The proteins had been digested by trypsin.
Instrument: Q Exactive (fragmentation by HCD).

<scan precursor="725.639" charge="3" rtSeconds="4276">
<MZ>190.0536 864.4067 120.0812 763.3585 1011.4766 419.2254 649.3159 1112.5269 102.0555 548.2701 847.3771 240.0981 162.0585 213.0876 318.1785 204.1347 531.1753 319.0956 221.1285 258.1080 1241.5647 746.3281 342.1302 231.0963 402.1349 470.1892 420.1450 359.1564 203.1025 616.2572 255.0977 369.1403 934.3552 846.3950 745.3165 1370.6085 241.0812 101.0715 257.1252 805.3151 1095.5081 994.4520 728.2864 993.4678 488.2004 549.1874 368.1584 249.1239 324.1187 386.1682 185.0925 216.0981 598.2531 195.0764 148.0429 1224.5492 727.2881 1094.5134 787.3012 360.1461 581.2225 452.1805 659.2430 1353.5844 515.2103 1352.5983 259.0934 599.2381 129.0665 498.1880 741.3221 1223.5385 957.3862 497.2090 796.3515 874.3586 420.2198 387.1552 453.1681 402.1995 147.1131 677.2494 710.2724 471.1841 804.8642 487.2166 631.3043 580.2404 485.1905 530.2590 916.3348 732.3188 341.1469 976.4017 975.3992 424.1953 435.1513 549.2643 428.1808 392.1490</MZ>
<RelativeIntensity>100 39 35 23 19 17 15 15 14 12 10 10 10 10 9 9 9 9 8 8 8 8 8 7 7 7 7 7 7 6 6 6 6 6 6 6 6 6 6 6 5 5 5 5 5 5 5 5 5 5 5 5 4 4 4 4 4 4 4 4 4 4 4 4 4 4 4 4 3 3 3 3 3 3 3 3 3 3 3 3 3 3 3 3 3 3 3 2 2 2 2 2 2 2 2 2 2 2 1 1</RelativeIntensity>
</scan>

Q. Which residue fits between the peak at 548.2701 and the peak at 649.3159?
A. The difference is 101.0458, which corresponds to threonine (T), residue mass 101.0477.

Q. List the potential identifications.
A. (ac)-M(ox)ETEQQEETFTNTETNGK
Estimated confidence: secure, 99%

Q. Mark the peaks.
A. 190.0536: b1, 864.4067: y8, 120.0812: F immonium, 763.3585: y7, 1011.4766: y9, 419.2254: y4, 649.3159: y6, 1112.5269: y10, 102.0555: E immonium, 548.2701: y5, 847.3771: y8-NH3, 240.0981: internal-EQ-H2O, 162.0585: a1, 213.0876: internal-ET-H2O, 318.1785: y3, 204.1347: y2, 531.1753: b4-H2O, 319.0956: b2, 221.1285: internal-TF-CO, 258.1080: internal-EQ, 1241.5647: y11, 746.3281: y7-NH3, 231.0963: internal-ET, 402.1349: b3-H2O, 420.1450: b3, 359.1564: internal-TEQ, 203.1025: internal-ET-CO, 255.0977: b2-CH4SO, 369.1403: internal-QEE-H2O, 934.3552: b7, 846.3950: y8-H2O, 1370.6085: y12, 241.0812: internal-EE-H2O, 101.0715: Q immonium, 257.1252: internal-QQ, 1095.5081: y10-NH3, 994.4520: y9-NH3, 993.4678: y9-H2O, 488.2004: internal-ETEQ, 549.1874: b4, 368.1584: internal-EQQ-H2O, 249.1239: internal-TF, 386.1682: internal-EQQ, 216.0981: internal-TN, 1224.5492: y11-NH3, 1094.5134: y10-H2O, 787.3012: b6-H2O, 1353.5844: y12-NH3, 515.2103: internal-EQQE, 1352.5983: y12-H2O, 259.0934: internal-EE, 741.3221: y13-NH3^2+, 387.1552: internal-QEE, 402.1995: y4-NH3, 147.1131: y1, 677.2494: b5, 804.8642: y14-H2O^2+, 487.2166: internal-TEQQ, 631.3043: y6-H2O, 485.1905: b4-CH4SO, 530.2590: y5-H2O, 916.3348: b7-H2O, 341.1469: internal-TEQ-H2O, 424.1953: y8-NH3^2+, 392.1490: a3

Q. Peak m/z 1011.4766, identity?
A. The signal at m/z 1011.4766 is annotated y9: the last 9 residues (FTNTETNGK), charge 1+.

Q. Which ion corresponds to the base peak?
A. Peak at m/z 190.0536, assigned b1: the first residue (M), charge 1+.

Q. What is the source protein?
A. Heterogeneous nuclear ribonucleoprotein K (HNRNPK, Q5ZIQ3, Gallus gallus), residues 1 to 18 (other genes whose proteins hold it: 1).